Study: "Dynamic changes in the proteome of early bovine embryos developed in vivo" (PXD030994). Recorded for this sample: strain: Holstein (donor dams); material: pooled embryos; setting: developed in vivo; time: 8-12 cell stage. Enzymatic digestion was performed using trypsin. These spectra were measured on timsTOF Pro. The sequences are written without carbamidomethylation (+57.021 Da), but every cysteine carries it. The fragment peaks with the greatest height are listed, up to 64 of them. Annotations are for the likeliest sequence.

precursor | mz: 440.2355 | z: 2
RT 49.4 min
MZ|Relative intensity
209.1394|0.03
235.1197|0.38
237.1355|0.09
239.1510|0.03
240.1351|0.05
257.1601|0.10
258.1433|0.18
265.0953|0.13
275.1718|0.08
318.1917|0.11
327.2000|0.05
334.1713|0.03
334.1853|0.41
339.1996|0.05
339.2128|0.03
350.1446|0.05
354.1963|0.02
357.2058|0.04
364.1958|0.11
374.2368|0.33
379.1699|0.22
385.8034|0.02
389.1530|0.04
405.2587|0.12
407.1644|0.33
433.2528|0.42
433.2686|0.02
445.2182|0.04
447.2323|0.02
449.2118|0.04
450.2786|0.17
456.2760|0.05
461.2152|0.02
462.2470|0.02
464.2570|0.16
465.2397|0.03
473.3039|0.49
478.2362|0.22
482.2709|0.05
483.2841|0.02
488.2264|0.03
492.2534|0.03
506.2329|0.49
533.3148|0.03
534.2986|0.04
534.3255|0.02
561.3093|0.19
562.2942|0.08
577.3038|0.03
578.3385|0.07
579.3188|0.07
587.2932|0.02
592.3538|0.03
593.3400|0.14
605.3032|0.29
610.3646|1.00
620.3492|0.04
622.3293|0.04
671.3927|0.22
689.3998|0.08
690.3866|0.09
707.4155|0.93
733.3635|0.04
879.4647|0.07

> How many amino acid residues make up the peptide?
It has 8 residues.

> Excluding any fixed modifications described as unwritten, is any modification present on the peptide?
No, none to report.

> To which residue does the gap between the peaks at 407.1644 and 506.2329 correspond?
The distance between the peaks is 99.0685, which fits the residue mass of valine (V), 99.0684.

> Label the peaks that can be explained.
y2 = 275.1718, y3 = 374.2368, y4 = 473.3039, y5 = 610.3646, y6 = 707.4155, b4 = 407.1644, b5 = 506.2329, b6 = 605.3032, b7 = 733.3635, y2-H2O = 257.1601, y2-NH3 = 258.1433, y3-NH3 = 357.2058, y4-NH3 = 456.2760, y5-NH3 = 593.3400, y6-NH3 = 690.3866, b4-H2O = 389.1530, b5-H2O = 488.2264, b6-H2O = 587.2932, a4 = 379.1699, a5 = 478.2362, a6 = 577.3038, precursor = 879.4647, int. HV-CO = 209.1394, int. PH = 235.1197, int. HV = 237.1355, int. VVQ = 327.2000, int. PHV = 334.1853, int. DPH = 350.1446, int. PHVV = 433.2528, int. DPHV = 449.2118, int. HVVQ = 464.2570, int. PHVVQ = 561.3093

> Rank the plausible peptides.
GDPHVVQK 99%

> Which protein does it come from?
Oviduct-specific glycoprotein (OVGP1, Q28042), residues 184 to 191; number of other genes with the same peptide: 1.